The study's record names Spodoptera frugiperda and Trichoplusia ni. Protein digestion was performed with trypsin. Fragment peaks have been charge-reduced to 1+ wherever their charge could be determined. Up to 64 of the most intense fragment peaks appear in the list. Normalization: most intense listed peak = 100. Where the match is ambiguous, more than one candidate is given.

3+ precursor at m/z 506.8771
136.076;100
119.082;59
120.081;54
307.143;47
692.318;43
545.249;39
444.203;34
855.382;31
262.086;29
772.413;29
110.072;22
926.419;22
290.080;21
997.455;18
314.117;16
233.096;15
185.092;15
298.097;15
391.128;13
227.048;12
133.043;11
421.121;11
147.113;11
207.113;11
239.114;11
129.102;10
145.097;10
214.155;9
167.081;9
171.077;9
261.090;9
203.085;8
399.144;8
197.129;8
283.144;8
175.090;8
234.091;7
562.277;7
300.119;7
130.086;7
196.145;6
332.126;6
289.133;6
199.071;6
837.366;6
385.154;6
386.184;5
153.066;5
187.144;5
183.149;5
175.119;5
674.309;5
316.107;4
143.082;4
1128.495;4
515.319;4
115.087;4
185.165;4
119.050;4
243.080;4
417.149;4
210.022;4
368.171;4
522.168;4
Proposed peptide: TC(+57.02)EMAAYFTHC(+57.02)K
Estimated confidence: 99%
PTMs: carbamidomethylation on C2 and carbamidomethylation on C11 | Mass error: -0.4 ppm | Share of listed intensity explained: 73% | Bonds covered: 10 of 11 | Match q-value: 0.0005
Fragment assignments: {"136.076": "Imm-Y", "120.081": "Imm-F", "307.143": "y2", "692.318": "y5", "545.249": "y4", "444.203": "y3", "855.382": "y6", "262.086": "b2", "110.072": "Imm-H", "926.419": "y7", "290.080": "internal C(+57.02)E", "997.455": "y8", "314.117": "internal EMA-18", "233.096": "internal EM-28", "298.097": "internal HC(+57.02)", "391.128": "b3", "133.043": "Imm-C(cam)", "421.121": "internal C(+57.02)EM", "147.113": "y1", "239.114": "internal TH", "129.102": "y1-18", "261.090": "internal EM", "203.085": "internal MA", "399.144": "internal THC(+57.02)", "175.090": "internal MA-28", "234.091": "a2", "130.086": "y1-17", "332.126": "internal EMA", "289.133": "y2-18", "837.366": "y6-18", "386.184": "internal FTH", "674.309": "y5-18", "143.082": "internal AA", "1128.495": "y9", "115.087": "internal AA-28", "243.080": "internal EM-18", "368.171": "internal FTH-18", "522.168": "b4"}